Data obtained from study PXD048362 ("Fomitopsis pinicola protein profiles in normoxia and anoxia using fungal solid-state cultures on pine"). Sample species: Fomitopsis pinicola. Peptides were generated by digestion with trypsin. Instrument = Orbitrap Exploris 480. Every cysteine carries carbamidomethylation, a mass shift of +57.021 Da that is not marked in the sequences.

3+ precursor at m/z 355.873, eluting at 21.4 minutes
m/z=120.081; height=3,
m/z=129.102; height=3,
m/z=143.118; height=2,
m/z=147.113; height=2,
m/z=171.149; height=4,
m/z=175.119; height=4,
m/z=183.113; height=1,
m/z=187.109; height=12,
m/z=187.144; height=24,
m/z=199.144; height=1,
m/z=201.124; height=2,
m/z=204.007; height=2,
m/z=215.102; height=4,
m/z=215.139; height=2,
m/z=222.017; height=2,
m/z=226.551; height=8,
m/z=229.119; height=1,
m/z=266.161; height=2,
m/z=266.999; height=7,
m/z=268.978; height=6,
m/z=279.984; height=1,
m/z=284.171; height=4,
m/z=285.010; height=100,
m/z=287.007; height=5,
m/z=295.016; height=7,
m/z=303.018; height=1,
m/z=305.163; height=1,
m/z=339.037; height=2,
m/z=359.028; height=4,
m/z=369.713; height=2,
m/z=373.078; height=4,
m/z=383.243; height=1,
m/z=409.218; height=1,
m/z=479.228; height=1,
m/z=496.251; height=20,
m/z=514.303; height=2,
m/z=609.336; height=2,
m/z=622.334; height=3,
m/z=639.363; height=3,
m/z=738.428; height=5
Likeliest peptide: LDVVQQVHK (good, 90%)
PTMs: none
Elemental formula: C47H80N14O14
Calculated monoisotopic mass: 1064.5978 Da
Bond coverage: 6 of 8
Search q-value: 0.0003
Fragment annotation: y6 at 738.428, y2 at 284.171, y5-NH3 at 622.334, y5 at 639.363, y1-H2O at 129.102, y2-H2O at 266.161, a2 at 201.124, y1 at 147.113, y6++ at 369.713, y3 at 383.243, b2 at 229.119